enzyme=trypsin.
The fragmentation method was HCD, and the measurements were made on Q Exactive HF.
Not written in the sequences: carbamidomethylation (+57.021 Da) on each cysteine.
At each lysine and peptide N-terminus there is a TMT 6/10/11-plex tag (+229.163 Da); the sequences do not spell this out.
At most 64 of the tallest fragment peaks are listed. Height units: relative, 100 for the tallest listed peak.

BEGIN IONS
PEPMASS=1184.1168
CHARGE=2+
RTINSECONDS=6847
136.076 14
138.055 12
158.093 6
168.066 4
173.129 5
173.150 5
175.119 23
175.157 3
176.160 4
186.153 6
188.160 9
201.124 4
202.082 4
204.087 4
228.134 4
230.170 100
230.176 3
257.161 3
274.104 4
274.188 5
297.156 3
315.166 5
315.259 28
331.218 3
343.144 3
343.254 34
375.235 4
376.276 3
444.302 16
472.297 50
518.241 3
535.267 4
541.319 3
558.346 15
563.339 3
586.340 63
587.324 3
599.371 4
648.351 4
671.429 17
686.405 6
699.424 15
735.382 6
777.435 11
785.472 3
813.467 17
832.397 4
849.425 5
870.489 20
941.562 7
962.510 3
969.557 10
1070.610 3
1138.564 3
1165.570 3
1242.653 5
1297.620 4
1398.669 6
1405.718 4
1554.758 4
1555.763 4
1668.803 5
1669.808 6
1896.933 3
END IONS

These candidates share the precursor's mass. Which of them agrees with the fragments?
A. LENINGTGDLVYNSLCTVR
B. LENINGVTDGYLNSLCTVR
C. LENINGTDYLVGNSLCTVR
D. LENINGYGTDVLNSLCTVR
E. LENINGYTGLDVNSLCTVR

Final answer: B, LENINGVTDGYLNSLCTVR. Matched b and y fragment ions: 15 for A, 22 for B, 15 for C, 17 for D and 15 for E.

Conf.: high
Explained peaks: {"immonium Y": 136.076, "y1-NH3": 158.093, "internal-VT-CO": 173.129, "y1": 175.119, "internal-VT": 201.124, "internal-NS": 202.082, "internal-NI": 228.134, "whole tag": 230.170, "y2-NH3": 257.161, "internal-TDG": 274.104, "y2": 274.188, "internal-LNS-H2O": 297.156, "internal-LNS": 315.166, "a1": 315.259, "b1": 343.254, "y3": 375.235, "a2": 444.302, "b2": 472.297, "y4-NH3": 518.241, "y4": 535.267, "a3": 558.346, "b3": 586.340, "y5": 648.351, "a4": 671.429, "b4": 699.424, "y6": 735.382, "a5": 785.472, "b5": 813.467, "y7-NH3": 832.397, "y7": 849.425, "b6": 870.489, "a7": 941.562, "y8": 962.510, "b7": 969.557, "b8": 1070.610, "y10-NH3": 1165.570, "b10": 1242.653, "y11": 1297.620, "y12": 1398.669, "b11": 1405.718, "y14": 1554.758, "y14 M+1": 1555.763, "y15": 1668.803, "y15 M+1": 1669.808}